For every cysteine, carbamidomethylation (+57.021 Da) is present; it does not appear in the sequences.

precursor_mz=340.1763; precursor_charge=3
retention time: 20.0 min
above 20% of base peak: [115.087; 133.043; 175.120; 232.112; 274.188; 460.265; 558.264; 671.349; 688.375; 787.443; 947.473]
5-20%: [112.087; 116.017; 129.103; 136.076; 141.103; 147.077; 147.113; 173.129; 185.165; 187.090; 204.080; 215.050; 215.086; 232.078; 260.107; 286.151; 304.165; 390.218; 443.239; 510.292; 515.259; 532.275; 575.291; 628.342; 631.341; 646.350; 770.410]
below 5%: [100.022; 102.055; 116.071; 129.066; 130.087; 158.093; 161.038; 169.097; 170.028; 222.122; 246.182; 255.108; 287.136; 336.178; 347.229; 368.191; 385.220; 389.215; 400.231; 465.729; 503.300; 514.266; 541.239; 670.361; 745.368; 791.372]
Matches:
1) ACVLDRER	99%
Modified residues: only the fixed ones | Calculated monoisotopic mass: 1017.5026 Da | Precursor mass error: +4.4 ppm | Intensity explained: 71% | Bonds covered: 7 of 7 | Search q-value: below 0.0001 | Observed mass: 1017.507 Da | Order not fixed by the main ion series: none
Fragment annotation: 175.120 y1, 304.165 y2, 460.265 y3, 575.291 y4, 688.375 y5, 787.443 y6, 947.473 y7, 232.078 b2, 158.093 y1-17, 286.151 y2-18, 287.136 y2-17, 443.239 y3-17, 222.122 y3-17^2, 558.264 y4-17, 670.361 y5-18, 671.349 y5-17, 336.178 y5-17^2, 770.410 y6-17, 385.220 y6-18^2, 465.729 y7-17^2, 541.239 b5-18, 204.080 a2, 232.112 int(CV-28), 260.107 int(CV), 514.266 int(LDRE), 102.055 Imm-E, 112.087 Imm-R-17, 133.043 Imm-C(cam)

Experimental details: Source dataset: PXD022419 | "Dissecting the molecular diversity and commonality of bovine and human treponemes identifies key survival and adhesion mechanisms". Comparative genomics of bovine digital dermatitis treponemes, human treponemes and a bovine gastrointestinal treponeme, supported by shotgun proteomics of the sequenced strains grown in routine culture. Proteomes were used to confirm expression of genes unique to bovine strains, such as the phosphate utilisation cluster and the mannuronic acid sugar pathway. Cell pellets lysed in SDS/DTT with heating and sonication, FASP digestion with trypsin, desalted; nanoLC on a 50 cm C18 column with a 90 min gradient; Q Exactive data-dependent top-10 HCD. Sample details: material: cell pellet. The peptides result from digestion with trypsin. Run on Q Exactive.